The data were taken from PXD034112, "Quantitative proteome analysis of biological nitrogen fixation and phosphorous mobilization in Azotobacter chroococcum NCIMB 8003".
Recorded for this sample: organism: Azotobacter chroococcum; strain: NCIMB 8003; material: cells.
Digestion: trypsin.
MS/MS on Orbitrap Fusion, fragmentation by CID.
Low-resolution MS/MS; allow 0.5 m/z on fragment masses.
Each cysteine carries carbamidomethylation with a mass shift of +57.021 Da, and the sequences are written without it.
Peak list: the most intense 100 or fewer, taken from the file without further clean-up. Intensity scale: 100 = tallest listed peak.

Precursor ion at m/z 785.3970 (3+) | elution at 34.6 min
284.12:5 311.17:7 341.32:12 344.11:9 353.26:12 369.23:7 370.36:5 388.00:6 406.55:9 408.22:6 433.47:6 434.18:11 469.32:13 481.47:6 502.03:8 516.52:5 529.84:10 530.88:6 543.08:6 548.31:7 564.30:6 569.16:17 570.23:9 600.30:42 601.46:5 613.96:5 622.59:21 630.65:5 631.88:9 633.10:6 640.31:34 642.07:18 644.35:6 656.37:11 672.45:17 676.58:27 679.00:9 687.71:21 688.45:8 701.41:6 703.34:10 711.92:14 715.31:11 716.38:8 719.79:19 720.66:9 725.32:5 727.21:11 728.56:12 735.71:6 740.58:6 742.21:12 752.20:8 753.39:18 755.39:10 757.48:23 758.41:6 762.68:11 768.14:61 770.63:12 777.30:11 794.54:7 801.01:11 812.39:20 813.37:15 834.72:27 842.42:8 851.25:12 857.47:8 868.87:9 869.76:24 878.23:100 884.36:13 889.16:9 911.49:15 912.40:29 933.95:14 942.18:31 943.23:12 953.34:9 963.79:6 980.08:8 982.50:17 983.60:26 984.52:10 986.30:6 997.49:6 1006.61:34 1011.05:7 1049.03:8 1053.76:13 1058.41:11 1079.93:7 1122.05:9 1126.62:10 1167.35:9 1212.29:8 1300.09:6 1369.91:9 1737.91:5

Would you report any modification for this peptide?
No.

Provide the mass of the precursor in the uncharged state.
Multiplying (m/z − 1.00728) by 3 gives a neutral mass of 2353.169 Da.

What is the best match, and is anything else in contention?
1. IGATEQSSASASRQPAPDMPQPK (almost certain)

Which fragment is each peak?
- y4, 469.32
- y5 or b6, 600.30
- y12 2+, 676.58
- b14-H2O 2+, 679.00
- b14 2+, 687.71
- y13 2+, 711.92
- y6, 715.31
- y14 2+, 755.39
- y7, 812.39
- y16 2+, 834.72
- b18-H2O 2+ or y17-H2O 2+, 868.87
- y17 2+ or b18 2+, 878.23
- y18 2+, 942.18
- y19-H2O 2+, 997.49
- y19 2+, 1006.61

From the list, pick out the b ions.
b14.

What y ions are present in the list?
y4, y6, y7, y12, y13, y14, y16, y18 and y19.

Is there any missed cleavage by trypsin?
Missed sites: 1, after R13.